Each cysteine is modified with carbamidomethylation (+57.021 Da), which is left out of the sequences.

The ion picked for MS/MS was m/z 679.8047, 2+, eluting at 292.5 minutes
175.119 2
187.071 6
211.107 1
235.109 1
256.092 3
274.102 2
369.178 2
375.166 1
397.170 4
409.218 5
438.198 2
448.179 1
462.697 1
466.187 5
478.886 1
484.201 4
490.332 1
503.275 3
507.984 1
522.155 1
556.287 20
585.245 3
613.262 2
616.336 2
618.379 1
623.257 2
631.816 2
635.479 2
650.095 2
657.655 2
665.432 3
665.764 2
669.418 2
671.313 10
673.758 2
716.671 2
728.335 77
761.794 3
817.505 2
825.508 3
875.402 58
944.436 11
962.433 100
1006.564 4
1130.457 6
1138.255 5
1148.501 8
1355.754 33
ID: (-17.03)-QVGESFGDFSFR (99%)
Elemental formula: C62H83N15O20
Calculated mass: 1357.5939 Da
Share of listed intensity explained: 74%
Backbone bonds with an ion: 8 of 11
From protein: assimilatory sulfite reductase (ferredoxin) (LOC112281345, A0A2K1KLS5)
Position in protein: 602-613
Taxon: Physcomitrium patens
Order not fixed by the main ion series: Q1-V2, G3-E4, S10-F11
Ions assigned: {"y1": 175.119, "GE internal": 187.071, "b2": 211.107, "SF internal": 235.109, "GES-H2O internal": 256.092, "GES internal": 274.102, "a4": 369.178, "b4": 397.170, "y3": 409.218, "b5-H2O": 466.187, "b5": 484.201, "y4": 556.287, "b6-H2O": 613.262, "y5": 671.313, "y6": 728.335, "y7": 875.402, "y8": 962.433, "y10": 1148.501}

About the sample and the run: Sample: Physcomitrium patens. Peptides were generated by digestion with trypsin. Recorded on LTQ Orbitrap Velos.